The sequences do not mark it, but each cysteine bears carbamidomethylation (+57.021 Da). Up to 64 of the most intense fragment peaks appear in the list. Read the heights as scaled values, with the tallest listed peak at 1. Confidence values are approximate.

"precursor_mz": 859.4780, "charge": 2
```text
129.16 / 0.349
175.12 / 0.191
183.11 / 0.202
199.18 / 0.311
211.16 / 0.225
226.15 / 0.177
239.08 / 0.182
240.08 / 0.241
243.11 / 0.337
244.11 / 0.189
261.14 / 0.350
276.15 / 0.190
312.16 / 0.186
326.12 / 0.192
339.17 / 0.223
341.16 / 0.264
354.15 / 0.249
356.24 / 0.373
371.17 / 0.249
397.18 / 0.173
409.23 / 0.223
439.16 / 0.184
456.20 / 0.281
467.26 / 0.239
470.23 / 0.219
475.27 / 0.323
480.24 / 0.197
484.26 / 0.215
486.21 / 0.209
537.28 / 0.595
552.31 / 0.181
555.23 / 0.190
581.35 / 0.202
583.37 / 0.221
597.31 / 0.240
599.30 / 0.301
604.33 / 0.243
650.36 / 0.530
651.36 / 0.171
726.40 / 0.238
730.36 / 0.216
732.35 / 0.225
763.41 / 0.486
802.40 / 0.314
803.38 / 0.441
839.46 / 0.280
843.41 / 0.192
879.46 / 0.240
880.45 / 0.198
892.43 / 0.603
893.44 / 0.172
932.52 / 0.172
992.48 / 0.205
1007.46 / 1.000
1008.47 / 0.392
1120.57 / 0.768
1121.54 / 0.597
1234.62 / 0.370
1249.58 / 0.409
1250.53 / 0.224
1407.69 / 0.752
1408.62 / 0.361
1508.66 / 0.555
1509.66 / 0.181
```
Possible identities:
1) KQNIIEIFQETLNK (99%)
Modified residues: none; Mass error: +0.2 ppm; Bonds covered: 9 of 13; Source protein: Gas vesicle synthesis GvpLGvpF (Tery_2339, Q112L5); Species: Trichodesmium erythraeum; Neutral mass: 1716.941 Da; Stretches of unproven order: K1-N3, T11-L12, N13-K14
Fragment matches:
129.16	y1-H2O
239.08	b2-H2O
240.08	b2-NH3
243.11	y2-H2O
261.14	y2
354.15	b3-NH3
356.24	y3-H2O
371.17	b3
456.20	a4
467.26	b4-NH3
475.27	y4
484.26	b4
552.31	y9-H2O++
597.31	b5
604.33	y5
726.40	b6
732.35	y6
839.46	b7
879.46	y7
992.48	y8
1121.54	y9
1234.62	y10

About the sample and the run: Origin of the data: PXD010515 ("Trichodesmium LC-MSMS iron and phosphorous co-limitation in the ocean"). Derived from Trichodesmium erythraeum IMS101. Sample conditions: strain: IMS101. Cleaved with trypsin. MS/MS acquired on Orbitrap Fusion. Fragment masses are of low resolution, good to about 0.5 m/z.